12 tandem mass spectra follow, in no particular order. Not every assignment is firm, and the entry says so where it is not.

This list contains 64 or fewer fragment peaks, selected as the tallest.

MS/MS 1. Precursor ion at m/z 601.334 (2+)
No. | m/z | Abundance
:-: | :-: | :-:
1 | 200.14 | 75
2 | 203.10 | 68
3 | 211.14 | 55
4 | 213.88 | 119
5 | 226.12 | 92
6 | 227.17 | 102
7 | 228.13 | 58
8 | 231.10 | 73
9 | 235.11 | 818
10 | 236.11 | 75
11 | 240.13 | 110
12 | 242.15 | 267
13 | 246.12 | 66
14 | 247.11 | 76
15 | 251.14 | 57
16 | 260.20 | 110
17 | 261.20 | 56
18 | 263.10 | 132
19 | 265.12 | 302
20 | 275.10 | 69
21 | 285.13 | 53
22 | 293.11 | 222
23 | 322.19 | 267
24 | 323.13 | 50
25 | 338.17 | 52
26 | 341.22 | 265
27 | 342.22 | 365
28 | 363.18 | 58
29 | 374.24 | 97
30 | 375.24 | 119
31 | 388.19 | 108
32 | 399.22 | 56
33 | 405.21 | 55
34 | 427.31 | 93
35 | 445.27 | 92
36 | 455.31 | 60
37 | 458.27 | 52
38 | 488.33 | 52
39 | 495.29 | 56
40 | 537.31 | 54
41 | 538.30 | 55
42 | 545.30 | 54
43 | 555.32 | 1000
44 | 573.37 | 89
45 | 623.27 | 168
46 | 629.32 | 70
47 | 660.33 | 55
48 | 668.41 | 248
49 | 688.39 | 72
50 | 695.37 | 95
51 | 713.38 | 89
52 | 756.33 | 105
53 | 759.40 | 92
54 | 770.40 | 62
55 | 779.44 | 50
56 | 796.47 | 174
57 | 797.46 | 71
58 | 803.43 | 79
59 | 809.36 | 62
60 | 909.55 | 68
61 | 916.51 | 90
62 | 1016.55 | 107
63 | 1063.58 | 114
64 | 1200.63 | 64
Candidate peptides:
  EYLQIPPVSR, confident
Formula: C55H88N14O16
Residues whose order the peaks leave open: E1-Y2, P7-R10
Identified fragments: y4 = 458.27, y5 +P = 555.32, y6 +I = 668.41, y7 +Q = 796.47, y8 +L = 909.55, b2 +EY = 293.11, y5-H2O = 537.31, y5-NH3 = 538.30, y7-NH3 = 779.44, b2-H2O = 275.10, b3-H2O = 388.19, b5-H2O = 629.32, a2 = 265.12, int. YLQ = 405.21

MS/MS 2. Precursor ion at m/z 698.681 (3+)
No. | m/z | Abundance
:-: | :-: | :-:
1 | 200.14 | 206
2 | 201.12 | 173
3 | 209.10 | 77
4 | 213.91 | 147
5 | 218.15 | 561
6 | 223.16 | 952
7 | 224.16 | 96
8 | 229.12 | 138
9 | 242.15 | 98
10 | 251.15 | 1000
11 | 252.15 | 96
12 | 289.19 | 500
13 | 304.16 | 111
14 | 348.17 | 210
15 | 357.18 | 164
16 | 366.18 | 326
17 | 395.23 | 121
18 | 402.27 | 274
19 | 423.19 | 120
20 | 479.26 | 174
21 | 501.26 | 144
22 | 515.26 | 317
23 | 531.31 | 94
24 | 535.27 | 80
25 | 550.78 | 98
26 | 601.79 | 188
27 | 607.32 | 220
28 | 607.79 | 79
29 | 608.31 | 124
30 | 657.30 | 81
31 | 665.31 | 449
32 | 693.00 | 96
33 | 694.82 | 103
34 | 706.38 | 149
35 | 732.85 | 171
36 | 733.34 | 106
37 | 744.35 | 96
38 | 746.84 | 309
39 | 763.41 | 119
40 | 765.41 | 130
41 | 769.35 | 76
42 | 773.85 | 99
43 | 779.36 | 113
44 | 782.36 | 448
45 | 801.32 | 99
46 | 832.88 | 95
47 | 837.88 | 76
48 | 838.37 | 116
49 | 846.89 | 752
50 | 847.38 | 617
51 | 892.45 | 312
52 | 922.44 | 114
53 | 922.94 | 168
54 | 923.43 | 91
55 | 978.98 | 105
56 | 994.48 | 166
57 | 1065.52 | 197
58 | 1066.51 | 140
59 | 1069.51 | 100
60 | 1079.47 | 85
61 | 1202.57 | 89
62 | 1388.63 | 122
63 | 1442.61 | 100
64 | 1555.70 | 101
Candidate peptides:
  HLDIQVGEHANDYAEIAAK, confident
Formula: C91H140N26O31
Taxon: Rattus norvegicus
Residues whose order the peaks leave open: A18-K19
Identified fragments: y2 +AK = 218.15, y3 +A = 289.19, y4 +I = 402.27, y5 +E = 531.31, y7 +YA = 765.41, y9 +ND = 994.48, y10 +A = 1065.52, y11 +H = 1202.57, y11^2 = 601.79, y13 +GE = 1388.63, y13^2 = 694.82, y14^2 +V = 744.35, y17^2 +DIQ = 922.44, y18^2 +L = 978.98, b2 +HL = 251.15, b3 +D = 366.18, b4 +I = 479.26, b5 +Q = 607.32, b5^2 = 304.16, b6 +V = 706.38, b7 +G = 763.41, b8 +E = 892.45, b9^2 +H = 515.26, b10^2 +A = 550.78, b11^2 +N = 607.79, b12^2 +D = 665.31, b13^2 +Y = 746.84, b14^2 +A = 782.36, b15^2 +E = 846.89, y2-H2O = 200.14, y2-NH3 = 201.12, y12-H2O^2 = 657.30, b3-H2O = 348.17, b14-NH3^2 = 773.85, b15-H2O^2 = 837.88, b15-NH3^2 = 838.37, precursor-NH3^3 = 693.00, int. IQ = 242.15, y17^2 M+1 = 922.94

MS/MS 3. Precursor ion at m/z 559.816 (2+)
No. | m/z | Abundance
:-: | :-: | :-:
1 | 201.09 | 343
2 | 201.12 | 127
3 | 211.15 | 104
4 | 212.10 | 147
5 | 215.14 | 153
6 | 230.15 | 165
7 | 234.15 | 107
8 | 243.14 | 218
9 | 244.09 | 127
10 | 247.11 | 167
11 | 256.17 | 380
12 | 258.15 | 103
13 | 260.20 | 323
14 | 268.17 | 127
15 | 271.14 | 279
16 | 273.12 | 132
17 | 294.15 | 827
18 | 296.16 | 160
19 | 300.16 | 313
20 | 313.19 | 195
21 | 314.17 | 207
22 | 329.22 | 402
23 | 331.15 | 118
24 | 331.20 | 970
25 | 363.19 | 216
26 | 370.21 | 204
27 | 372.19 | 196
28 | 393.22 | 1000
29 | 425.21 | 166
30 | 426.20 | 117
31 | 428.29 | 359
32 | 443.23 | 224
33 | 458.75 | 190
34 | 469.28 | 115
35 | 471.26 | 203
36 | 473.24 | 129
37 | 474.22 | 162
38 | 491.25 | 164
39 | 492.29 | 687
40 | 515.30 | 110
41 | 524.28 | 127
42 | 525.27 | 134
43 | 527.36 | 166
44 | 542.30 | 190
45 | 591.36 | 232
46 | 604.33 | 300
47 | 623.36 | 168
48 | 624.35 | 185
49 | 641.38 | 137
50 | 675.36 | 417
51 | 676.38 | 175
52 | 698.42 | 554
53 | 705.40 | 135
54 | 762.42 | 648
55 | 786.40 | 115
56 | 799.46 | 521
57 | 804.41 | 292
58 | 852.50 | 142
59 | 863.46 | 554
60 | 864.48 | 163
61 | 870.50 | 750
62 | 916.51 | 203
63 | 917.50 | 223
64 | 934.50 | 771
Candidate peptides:
  ALATGNVVVM(ox)K, confident
Formula: C48H87N13O15S
Taxon: Rattus norvegicus
Residues whose order the peaks leave open: A1-L2, M10-K11
Identified fragments: y2 +M(ox)K = 294.15, y3 +V = 393.22, y4 +V = 492.29, y5 +V = 591.36, y6 +N = 705.40, y7 +G = 762.42, y8 +T = 863.46, y9 +A = 934.50, b3 +ALA = 256.17, y2-CH4SO = 230.15, y3-CH4SO = 329.22, y4-CH4SO = 428.29, y5-CH4SO = 527.36, y7-CH4SO = 698.42, y9-H2O = 916.51, y9-NH3 = 917.50, y9-H2O^2 = 458.75, y10-H2O^2 = 515.30, int. GNV = 271.14, int. TGN = 273.12, int. NVV = 313.19, int. GNVV = 370.21, int. TGNV = 372.19

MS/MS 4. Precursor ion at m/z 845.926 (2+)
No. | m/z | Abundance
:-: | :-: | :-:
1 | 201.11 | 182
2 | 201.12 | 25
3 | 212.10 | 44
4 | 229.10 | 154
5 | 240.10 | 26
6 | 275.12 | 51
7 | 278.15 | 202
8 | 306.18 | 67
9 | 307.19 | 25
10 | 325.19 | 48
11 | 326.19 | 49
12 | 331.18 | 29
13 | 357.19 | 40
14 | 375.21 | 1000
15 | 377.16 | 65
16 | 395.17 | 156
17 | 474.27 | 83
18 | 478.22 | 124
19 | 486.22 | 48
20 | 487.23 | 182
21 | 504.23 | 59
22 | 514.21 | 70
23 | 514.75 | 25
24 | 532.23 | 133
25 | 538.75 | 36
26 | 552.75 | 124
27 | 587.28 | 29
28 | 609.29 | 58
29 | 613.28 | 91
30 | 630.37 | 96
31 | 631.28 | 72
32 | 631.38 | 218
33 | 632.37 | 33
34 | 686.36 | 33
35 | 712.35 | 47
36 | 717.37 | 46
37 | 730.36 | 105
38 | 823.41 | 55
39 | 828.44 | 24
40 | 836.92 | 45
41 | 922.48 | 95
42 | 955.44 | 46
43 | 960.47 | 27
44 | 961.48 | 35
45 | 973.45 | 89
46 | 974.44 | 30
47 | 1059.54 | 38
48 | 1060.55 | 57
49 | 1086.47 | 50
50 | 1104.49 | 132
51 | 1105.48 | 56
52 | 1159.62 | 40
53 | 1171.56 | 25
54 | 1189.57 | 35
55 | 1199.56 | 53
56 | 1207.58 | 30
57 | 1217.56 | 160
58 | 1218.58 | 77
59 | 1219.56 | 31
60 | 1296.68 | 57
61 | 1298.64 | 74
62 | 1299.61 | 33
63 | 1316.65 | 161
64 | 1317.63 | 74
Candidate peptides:
  EQHHVVQDMLVPMK, confident
Formula: C73H119N21O21S2
Taxon: Rattus norvegicus
Residues whose order the peaks leave open: E1-Q2, Q7-D8, M13-K14
Identified fragments: y2 +MK = 278.15, y3 +P = 375.21, y4 +V = 474.27, y8 = 961.48, y9 +V = 1060.55, y10 +V = 1159.62, y11 +H = 1296.68, y12^2 +H = 717.37, b3 +EQH = 395.17, b4 +H = 532.23, b6 +VV = 730.36, b8 +QD = 973.45, b8^2 = 487.23, b9 +M = 1104.49, b9^2 = 552.75, b10 +L = 1217.56, b10^2 = 609.29, b11 +V = 1316.65, b2-H2O = 240.10, b3-H2O = 377.16, b4-H2O = 514.21, b5-H2O = 613.28, b6-H2O = 712.35, b8-H2O = 955.44, b8-H2O^2 = 478.22, b9-H2O = 1086.47, b10-H2O = 1199.56, b11-H2O = 1298.64, b11-NH3 = 1299.61, a4 = 504.23, a10 = 1189.57, precursor-H2O^2 = 836.92, int. PM = 229.10

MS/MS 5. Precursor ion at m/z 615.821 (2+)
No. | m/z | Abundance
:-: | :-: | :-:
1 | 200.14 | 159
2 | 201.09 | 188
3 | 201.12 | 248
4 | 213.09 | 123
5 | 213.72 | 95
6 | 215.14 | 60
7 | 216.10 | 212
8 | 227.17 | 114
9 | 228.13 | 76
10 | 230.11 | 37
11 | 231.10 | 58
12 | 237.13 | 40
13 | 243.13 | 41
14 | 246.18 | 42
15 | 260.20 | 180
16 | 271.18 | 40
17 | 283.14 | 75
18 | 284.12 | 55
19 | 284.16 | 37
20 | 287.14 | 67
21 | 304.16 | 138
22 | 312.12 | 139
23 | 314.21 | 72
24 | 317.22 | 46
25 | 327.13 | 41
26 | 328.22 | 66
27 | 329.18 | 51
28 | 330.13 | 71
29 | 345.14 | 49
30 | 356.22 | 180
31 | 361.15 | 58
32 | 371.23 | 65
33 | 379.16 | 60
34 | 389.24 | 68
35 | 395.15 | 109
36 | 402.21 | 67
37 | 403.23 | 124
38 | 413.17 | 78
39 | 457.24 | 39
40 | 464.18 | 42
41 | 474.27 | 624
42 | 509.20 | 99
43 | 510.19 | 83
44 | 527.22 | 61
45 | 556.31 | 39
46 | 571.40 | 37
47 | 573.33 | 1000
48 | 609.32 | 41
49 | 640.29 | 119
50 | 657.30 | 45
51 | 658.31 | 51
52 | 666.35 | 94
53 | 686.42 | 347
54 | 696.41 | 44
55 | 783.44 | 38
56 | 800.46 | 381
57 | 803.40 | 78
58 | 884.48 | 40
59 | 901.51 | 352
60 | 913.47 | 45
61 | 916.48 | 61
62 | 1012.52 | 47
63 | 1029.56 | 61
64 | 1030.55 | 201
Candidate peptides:
  EAETNIVAVER, confident
Formula: C51H87N15O20
Residues whose order the peaks leave open: E1-A2, E10-R11
Identified fragments: y2 +ER = 304.16, y3 +V = 403.23, y4 +A = 474.27, y5 +V = 573.33, y6 +I = 686.42, y7 +N = 800.46, y8 +T = 901.51, y9 +E = 1030.55, b2 +EA = 201.09, b3 +E = 330.13, b6 +TNI = 658.31, y2-NH3 = 287.14, y4-NH3 = 457.24, y5-NH3 = 556.31, y7-NH3 = 783.44, y8-NH3 = 884.48, b3-H2O = 312.12, b4-H2O = 413.17, b5-H2O = 527.22, b6-H2O = 640.29, int. TN = 216.10, int. ETN-H2O = 327.13, int. TNI = 329.18, int. ETN = 345.14

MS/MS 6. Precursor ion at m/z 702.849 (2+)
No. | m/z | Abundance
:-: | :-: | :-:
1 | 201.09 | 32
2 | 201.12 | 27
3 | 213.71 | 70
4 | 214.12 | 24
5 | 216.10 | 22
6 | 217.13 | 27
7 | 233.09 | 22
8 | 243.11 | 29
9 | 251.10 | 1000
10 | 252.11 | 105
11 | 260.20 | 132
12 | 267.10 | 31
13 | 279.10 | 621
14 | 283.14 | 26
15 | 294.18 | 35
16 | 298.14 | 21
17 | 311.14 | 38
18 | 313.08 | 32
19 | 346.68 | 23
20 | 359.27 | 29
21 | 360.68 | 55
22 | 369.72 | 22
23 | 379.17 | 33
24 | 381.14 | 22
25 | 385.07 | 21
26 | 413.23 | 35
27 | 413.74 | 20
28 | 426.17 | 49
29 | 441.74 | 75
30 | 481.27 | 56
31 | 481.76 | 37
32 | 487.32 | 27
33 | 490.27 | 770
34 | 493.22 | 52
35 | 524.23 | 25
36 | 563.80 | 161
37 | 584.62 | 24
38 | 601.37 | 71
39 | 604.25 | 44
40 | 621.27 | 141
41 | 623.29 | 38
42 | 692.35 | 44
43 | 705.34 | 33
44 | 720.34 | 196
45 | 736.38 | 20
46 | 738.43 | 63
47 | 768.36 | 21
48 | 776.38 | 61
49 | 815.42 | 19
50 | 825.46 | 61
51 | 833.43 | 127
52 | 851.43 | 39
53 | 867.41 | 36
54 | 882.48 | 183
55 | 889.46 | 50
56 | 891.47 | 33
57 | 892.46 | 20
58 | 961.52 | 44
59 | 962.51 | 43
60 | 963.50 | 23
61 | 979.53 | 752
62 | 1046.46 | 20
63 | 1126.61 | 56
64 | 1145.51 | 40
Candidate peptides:
  DYFPGSHNQVLK, confident
Formula: C64H93N17O19
Taxon: Rattus norvegicus
Residues whose order the peaks leave open: D1-Y2, L11-K12
Identified fragments: y2 +LK = 260.20, y3 +V = 359.27, y4 +Q = 487.32, y5 +N = 601.37, y6 +H = 738.43, y6^2 = 369.72, y7 +S = 825.46, y7^2 = 413.23, y8 +G = 882.48, y8^2 = 441.74, y9 +P = 979.53, y9^2 = 490.27, y10 +F = 1126.61, y10^2 = 563.80, b2 +DY = 279.10, b3 +F = 426.17, b10 = 1145.51, y9-H2O = 961.52, y9-NH3 = 962.51, y9-H2O^2 = 481.27, y9-NH3^2 = 481.76, a2 = 251.10, int. NQ = 243.11, int. HN = 252.11, int. YF = 311.14, int. PGSHN = 493.22

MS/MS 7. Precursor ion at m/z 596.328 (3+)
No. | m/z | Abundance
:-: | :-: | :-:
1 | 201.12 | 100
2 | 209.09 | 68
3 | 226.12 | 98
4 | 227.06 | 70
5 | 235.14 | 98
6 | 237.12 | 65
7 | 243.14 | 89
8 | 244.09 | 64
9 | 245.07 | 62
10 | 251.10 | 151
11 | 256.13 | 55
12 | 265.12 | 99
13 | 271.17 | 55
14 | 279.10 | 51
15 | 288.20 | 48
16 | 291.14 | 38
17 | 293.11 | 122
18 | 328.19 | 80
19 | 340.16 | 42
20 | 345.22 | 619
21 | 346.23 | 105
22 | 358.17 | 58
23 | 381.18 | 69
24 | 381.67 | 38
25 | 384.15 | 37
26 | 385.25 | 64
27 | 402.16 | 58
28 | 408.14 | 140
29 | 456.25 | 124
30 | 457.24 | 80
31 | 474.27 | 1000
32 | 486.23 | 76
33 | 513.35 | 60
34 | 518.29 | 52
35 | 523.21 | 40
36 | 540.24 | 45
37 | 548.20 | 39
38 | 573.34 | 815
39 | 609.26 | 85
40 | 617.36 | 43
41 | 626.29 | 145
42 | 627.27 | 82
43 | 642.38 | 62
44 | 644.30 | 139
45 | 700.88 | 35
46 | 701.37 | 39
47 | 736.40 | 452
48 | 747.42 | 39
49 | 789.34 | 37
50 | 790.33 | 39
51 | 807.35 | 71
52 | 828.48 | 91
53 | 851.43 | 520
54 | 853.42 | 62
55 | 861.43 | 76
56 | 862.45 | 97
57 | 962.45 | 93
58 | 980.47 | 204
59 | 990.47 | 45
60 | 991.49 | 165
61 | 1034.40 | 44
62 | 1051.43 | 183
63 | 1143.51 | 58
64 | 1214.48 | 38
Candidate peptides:
  SSVLKDETVWEKPLR, tentative
Identified fragments: y2 +LR = 288.20, y3 +P = 385.25, y4 +K = 513.35, y6 +WE = 828.48, y11^2 = 700.88, b3-H2O = 256.13

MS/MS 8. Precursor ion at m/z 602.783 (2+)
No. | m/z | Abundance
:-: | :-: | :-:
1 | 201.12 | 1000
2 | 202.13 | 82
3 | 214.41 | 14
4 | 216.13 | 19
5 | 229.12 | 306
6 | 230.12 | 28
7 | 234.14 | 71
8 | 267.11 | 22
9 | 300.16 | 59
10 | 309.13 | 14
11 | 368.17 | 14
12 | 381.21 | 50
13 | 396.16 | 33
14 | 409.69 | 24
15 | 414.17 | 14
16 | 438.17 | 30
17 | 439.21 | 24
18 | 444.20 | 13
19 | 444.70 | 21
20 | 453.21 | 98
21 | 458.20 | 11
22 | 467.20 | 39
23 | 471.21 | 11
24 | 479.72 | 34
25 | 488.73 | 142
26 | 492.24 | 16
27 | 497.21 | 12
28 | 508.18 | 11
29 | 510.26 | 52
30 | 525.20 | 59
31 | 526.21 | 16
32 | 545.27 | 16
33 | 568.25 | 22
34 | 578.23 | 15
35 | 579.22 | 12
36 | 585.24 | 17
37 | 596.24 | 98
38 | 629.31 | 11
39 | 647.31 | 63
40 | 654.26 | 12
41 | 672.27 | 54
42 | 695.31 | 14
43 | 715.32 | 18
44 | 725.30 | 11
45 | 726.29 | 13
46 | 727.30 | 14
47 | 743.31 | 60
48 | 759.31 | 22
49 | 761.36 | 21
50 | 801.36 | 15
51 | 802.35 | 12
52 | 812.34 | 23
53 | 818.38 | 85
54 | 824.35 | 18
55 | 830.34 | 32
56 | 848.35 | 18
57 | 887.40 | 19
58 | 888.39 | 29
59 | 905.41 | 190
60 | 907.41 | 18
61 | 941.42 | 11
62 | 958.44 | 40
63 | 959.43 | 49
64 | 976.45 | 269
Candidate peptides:
  DIASGNHEFSK, confident
Formula: C51H77N15O19
Taxon: Rattus norvegicus
Residues whose order the peaks leave open: F9-K11
Identified fragments: y3 +FSK = 381.21, y4 +E = 510.26, y5 +H = 647.31, y6 +N = 761.36, y7 +G = 818.38, y7^2 = 409.69, y8 +S = 905.41, y8^2 = 453.21, y9 +A = 976.45, y9^2 = 488.73, y10^2 +I = 545.27, b2 +DI = 229.12, b3 +A = 300.16, b5 +SG = 444.20, b7 +NH = 695.31, b8 +E = 824.35, y2-H2O = 216.13, y4-H2O = 492.24, y5-H2O = 629.31, y7-NH3 = 801.36, y8-H2O = 887.40, y8-NH3 = 888.39, y8-NH3^2 = 444.70, y9-H2O = 958.44, y9-NH3 = 959.43, y9-H2O^2 = 479.72, a2 = 201.12, int. HE = 267.11, int. GNH = 309.13, int. SGNH = 396.16, int. GNHE = 438.17

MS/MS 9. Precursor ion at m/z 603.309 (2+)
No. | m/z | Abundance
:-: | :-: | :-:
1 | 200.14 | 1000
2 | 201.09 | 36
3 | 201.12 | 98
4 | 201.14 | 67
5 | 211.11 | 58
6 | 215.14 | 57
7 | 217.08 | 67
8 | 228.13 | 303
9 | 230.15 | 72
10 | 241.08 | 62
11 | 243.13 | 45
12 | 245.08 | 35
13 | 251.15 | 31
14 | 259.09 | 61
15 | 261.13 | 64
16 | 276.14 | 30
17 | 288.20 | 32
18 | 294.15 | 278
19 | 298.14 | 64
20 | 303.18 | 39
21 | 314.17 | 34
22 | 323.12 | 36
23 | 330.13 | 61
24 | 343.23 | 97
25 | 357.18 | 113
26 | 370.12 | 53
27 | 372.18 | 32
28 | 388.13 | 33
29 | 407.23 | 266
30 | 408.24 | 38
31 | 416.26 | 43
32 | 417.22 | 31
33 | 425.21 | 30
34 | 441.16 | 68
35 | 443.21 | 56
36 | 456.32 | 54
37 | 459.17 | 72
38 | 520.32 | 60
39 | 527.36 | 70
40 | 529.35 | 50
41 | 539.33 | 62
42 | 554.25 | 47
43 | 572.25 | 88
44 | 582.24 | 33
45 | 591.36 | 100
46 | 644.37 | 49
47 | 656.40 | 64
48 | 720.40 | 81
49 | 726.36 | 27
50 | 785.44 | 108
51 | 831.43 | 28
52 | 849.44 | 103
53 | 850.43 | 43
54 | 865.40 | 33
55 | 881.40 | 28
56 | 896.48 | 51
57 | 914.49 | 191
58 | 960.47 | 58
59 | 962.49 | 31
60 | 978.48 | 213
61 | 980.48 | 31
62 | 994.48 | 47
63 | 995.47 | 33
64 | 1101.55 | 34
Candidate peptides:
  NLEEEAIIM(ox)K, confident
Formula: C51H88N12O19S
Residues whose order the peaks leave open: N1-L2, M9-K10
Identified fragments: y2 +M(ox)K = 294.15, y3 +I = 407.23, y4 +I = 520.32, y5 +A = 591.36, y6 +E = 720.40, y7 +E = 849.44, y8 +E = 978.48, b2 +NL = 228.13, b3 +E = 357.18, y2-CH4SO = 230.15, y2-H2O = 276.14, y4-CH4SO = 456.32, y5-CH4SO = 527.36, y6-CH4SO = 656.40, y7-CH4SO = 785.44, y7-H2O = 831.43, y8-CH4SO = 914.49, y8-H2O = 960.47, b2-NH3 = 211.11, a2 = 200.14, int. EA = 201.09, int. IM(ox) = 261.13, int. EAI = 314.17, int. EEA = 330.13, int. LEE = 372.18

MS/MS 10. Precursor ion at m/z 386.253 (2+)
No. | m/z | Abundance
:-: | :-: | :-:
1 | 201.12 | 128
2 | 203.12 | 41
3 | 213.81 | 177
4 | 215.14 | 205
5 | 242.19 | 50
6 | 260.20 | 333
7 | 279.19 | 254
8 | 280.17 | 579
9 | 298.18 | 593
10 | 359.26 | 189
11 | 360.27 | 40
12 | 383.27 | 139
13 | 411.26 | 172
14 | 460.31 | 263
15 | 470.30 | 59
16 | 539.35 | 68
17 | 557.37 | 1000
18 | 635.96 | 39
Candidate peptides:
  TLPTVLK, fairly confident
Formula: C36H66N8O10
Residues whose order the peaks leave open: T1-L2, L6-K7
Identified fragments: y2 +LK = 260.20, y3 +V = 359.26, y4 +T = 460.31, y5 +P = 557.37, y5^2 = 279.19, b2 +TL = 215.14, y2-H2O = 242.19, y5-H2O = 539.35, int. PTV = 298.18, int. LPTV = 411.26

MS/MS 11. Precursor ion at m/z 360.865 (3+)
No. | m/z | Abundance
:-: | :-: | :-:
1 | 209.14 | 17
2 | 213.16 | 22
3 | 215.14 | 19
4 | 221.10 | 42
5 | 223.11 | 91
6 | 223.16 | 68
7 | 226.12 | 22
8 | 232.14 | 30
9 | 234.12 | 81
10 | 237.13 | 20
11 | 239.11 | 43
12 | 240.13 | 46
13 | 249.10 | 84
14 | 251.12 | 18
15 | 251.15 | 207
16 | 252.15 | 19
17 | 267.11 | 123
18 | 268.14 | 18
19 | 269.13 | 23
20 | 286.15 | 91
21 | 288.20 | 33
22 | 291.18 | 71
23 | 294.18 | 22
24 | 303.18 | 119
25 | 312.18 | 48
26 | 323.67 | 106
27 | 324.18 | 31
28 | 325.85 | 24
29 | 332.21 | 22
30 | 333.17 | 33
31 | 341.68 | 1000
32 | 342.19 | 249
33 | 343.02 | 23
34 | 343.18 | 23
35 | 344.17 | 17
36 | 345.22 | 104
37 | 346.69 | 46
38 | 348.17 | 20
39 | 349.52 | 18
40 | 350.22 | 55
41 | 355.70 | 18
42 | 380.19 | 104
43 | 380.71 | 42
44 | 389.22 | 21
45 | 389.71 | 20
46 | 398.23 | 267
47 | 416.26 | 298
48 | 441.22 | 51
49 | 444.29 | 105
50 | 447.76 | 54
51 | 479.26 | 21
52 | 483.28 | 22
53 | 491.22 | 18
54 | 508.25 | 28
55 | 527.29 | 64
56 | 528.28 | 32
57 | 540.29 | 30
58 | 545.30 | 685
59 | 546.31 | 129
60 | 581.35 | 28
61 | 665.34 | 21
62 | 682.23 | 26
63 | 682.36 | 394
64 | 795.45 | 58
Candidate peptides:
  DAVLHEIQR, leaning
  DAVIHEIQR, doubtful
The sequence fits with Ile and with Leu.
Identified fragments for the first candidate: y2 +QR = 303.18, y3 +I = 416.26, y4 +E = 545.30, y5 +H = 682.36, y5^2 = 341.68, y6 +L = 795.45, y6^2 = 398.23, y7^2 +V = 447.76, y8^2 +A = 483.28, b6^2 = 333.17, b7^2 +I = 389.71, y2-NH3 = 286.15, y4-H2O = 527.29, y4-NH3 = 528.28, y5-NH3 = 665.34, y6-H2O^2 = 389.22, b7-H2O^2 = 380.71, int. VL = 213.16, int. HE-H2O = 249.10, int. LH = 251.15, int. HE = 267.11, int. VLH = 350.22, int. LHE = 380.19, int. VLHE = 479.26, int. HEIQ = 508.25

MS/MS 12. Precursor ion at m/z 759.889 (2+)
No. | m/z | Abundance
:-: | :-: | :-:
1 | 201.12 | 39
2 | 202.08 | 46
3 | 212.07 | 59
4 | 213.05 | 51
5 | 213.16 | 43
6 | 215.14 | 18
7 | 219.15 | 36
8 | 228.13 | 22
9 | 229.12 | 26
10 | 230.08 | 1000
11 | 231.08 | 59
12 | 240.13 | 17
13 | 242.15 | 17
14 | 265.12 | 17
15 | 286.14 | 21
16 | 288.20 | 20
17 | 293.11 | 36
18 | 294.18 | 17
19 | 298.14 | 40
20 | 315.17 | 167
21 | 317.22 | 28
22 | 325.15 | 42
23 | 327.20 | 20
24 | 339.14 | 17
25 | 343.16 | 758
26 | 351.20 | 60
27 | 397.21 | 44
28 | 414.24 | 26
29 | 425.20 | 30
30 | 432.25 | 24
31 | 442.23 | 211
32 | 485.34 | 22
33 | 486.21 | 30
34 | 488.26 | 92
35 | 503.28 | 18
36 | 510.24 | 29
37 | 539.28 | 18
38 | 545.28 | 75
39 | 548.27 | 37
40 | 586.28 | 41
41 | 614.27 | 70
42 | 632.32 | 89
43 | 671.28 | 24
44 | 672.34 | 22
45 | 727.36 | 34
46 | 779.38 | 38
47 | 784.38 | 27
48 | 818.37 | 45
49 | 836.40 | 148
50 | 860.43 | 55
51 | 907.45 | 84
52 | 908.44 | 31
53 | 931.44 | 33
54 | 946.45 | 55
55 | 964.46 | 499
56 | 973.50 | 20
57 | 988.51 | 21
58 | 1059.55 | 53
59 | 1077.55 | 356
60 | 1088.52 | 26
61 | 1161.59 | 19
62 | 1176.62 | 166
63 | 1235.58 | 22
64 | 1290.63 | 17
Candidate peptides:
  DNIVIGAGFSGHGFK, confident
Formula: C69H103N19O20
Taxon: Rattus norvegicus
Residues whose order the peaks leave open: D1-N2, F14-K15
Identified fragments: y2 +FK = 294.18, y3 +G = 351.20, y4 +H = 488.26, y5 +G = 545.28, y6 +S = 632.32, y7 +F = 779.38, y8 +G = 836.40, y9 +A = 907.45, y10 +G = 964.46, y11 +I = 1077.55, y11^2 = 539.28, y12 +V = 1176.62, b2 +DN = 230.08, b3 +I = 343.16, b4 +V = 442.23, y10-H2O = 946.45, y11-H2O = 1059.55, b2-H2O = 212.07, b2-NH3 = 213.05, b3-H2O = 325.15, b4-NH3 = 425.20, a2 = 202.08, a3 = 315.17, int. IV = 213.16, int. IGA = 242.15, int. NIV = 327.20, int. SGHG = 339.14

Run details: Source species: Rattus norvegicus. The study compares the hepatotoxicity of 3-n-butylphthalide and its major metabolites in primary human and rat hepatocytes, and maps covalent protein adducts formed by the reactive metabolite 3-OH-NBP. It also tests whether glutathione or N-acetylcysteine reduces these adducts. The single deposited run appears to be a control sample from rat hepatocytes. Enzyme used for proteolysis: trypsin. Data were collected on Q Exactive HF-X.